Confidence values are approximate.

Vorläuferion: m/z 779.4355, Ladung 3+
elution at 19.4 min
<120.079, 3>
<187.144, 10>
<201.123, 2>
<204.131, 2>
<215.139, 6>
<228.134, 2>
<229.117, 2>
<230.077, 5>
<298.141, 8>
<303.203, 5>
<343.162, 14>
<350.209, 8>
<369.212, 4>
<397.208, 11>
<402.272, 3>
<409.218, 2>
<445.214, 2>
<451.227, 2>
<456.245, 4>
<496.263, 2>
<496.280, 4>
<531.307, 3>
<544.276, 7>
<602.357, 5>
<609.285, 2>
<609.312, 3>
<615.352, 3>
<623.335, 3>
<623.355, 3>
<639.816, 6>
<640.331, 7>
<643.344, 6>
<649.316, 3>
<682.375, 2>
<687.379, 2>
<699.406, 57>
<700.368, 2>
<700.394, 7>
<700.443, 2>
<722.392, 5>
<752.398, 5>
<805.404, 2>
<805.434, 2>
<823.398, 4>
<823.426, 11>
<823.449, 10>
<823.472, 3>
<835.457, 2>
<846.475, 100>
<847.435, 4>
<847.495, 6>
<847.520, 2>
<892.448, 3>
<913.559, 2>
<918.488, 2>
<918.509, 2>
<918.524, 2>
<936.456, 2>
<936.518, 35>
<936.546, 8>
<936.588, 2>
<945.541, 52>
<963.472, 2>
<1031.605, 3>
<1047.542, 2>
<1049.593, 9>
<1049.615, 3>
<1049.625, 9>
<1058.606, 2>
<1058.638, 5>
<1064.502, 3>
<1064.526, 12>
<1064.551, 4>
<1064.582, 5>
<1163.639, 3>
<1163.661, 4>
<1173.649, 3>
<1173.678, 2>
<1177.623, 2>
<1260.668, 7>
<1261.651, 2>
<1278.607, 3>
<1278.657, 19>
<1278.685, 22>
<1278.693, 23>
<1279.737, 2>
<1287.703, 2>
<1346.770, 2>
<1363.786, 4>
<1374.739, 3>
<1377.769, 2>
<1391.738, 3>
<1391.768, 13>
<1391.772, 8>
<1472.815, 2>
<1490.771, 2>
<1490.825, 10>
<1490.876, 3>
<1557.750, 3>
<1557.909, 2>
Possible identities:
* TLTAVHEAILNDLVFPAEVVGK (99%)
Modifications: none
Calculated mass: 2335.2787 Da
Matched intensity: 65%
Bond coverage: 16 of 21
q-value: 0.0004
Observed mass: 2335.285 Da
Order not shown by the fragments: T1-L2, T3-H6, G21-K22
Peak assignments:
| m/z | ion |
|---|---|
| 204.131 | y2 |
| 303.203 | y3 |
| 402.272 | y4 |
| 531.307 | y5 |
| 602.357 | y6 |
| 699.406 | y7 |
| 350.209 | y7^2 |
| 846.475 | y8 |
| 945.541 | y9 |
| 1058.638 | y10 |
| 1173.649 | y11 |
| 1287.703 | y12 |
| 215.139 | b2 |
| 623.355 | b6 |
| 752.398 | b7 |
| 823.426 | b8 |
| 936.518 | b9 |
| 1049.593 | b10 |
| 1163.639 | b11 |
| 1278.657 | b12 |
| 1391.768 | b13 |
| 1490.825 | b14 |
| 682.375 | y7-NH3 |
| 369.212 | b4-H2O |
| 805.434 | b8-H2O |
| 918.509 | b9-H2O |
| 1031.605 | b10-H2O |
| 1260.668 | b12-H2O |
| 1261.651 | b12-NH3 |
| 1374.739 | b13-NH3 |
| 687.379 | b13-H2O^2 |
| 1472.815 | b14-H2O |
| 187.144 | a2 |
| 201.123 | internal DL-CO |
| 228.134 | internal LN |
| 229.117 | internal DL |
| 230.077 | internal ND |
| 298.141 | internal PAE |
| 343.162 | internal LND |
| 397.208 | internal PAEV |
| 409.218 | internal TAVH |
| 456.245 | internal ILND |
| 496.280 | internal PAEVV |
| 120.079 | Imm-F |

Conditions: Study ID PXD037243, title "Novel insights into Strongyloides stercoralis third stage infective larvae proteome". The biological material was derived from Strongyloides stercoralis. 10,000 iL3 lysed in RapiGest/TEAB with sonication; reduced (TCEP), alkylated (iodoacetamide), trypsin-digested, C18 cleanup. Micro-LC (Halo C18) and nano-LC (PepMap C18) with TripleTOF 5600+ DDA; searched with ProteinPilot/Mascot against S. stercoralis UniProt. Experimental condition: material: infective third-stage larvae (iL3); time: 3 days agar plate culture; extract: RapiGest SF in TEAB lysate, tryptic digest. Peptides were produced with trypsin as the protease. MS instrument: TripleTOF 5600.